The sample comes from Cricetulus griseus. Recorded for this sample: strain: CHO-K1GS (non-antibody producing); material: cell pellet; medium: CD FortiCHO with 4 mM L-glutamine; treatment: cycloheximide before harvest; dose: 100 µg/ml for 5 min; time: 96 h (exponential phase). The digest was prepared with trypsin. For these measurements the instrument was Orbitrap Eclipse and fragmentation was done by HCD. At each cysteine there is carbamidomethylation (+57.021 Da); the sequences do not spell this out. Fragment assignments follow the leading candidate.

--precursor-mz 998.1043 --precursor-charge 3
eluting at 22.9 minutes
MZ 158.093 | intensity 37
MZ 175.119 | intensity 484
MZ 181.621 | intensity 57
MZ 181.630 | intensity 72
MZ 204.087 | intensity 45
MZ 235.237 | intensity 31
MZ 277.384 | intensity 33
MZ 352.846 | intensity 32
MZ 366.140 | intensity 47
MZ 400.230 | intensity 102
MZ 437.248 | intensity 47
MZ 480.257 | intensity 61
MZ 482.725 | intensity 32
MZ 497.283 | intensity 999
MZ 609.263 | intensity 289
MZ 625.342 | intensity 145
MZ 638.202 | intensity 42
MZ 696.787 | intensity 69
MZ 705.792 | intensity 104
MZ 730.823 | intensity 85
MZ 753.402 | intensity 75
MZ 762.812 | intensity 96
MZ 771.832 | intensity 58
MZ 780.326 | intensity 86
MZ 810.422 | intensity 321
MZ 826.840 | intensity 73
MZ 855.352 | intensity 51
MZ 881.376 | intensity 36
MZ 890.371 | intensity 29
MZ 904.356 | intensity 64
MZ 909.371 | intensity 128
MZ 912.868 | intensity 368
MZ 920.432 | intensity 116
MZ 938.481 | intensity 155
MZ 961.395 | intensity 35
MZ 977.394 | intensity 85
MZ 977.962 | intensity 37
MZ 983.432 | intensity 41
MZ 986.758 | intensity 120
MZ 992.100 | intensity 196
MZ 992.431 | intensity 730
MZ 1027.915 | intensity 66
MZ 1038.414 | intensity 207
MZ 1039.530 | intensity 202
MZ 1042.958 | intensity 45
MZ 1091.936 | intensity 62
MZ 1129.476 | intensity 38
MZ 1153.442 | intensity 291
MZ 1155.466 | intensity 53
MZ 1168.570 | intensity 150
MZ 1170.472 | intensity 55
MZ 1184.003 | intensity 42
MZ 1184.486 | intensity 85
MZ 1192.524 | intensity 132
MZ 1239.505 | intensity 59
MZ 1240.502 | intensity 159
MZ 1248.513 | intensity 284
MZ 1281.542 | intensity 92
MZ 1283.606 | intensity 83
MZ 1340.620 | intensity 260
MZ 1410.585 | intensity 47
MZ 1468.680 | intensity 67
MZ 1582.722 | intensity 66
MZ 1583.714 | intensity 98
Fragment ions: y4 = 497.28, precursor-NH3^3 = 992.43, y1 = 175.12, b16^2 = 912.87, y7 = 810.42, b10 = 1153.44, b5 = 609.26, b22^2 = 1248.51, y12 = 1340.62, b9 = 1038.41, y9 = 1039.53, precursor-H2O^3 = 992.10, y8 = 938.48, y10 = 1168.57, y5 = 625.34, y21^2 = 1192.52, b8 = 909.37, y16^2 = 920.43, b12^2 = 705.79, y3 = 400.23, y14 iso1 = 1583.71, b13^2 = 762.81, b11 = 1281.54, b7 = 780.33, b21^2 = 1184.49, b17^2 = 977.39, y11 = 1283.61, y6 = 753.40, b14^2 = 826.84, b12-H2O^2 = 696.79, y13 = 1468.68, y14 = 1582.72, b18^2 = 1027.92, b16-NH3^2 = 904.36, b19^2 = 1091.94, y4-NH3 = 480.26, b22-H2O^2 = 1239.51, b15^2 = 855.35, b12 = 1410.59, y21-NH3^2 = 1184.00, y1-NH3 = 158.09, a8 = 881.38
Possible identities:
1. (pyro)-QPREDGNEEDKENQGDETQGQQPPQR (very high, 99%)
Mods: cyclisation to pyroglutamate on the N-terminus
Precursor error: +2.8 ppm
Explained intensity: 86%
Backbone bonds with an ion: 19 of 25
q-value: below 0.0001
Residues whose order the peaks leave open: Q1-D5, G6-N7, P24-Q25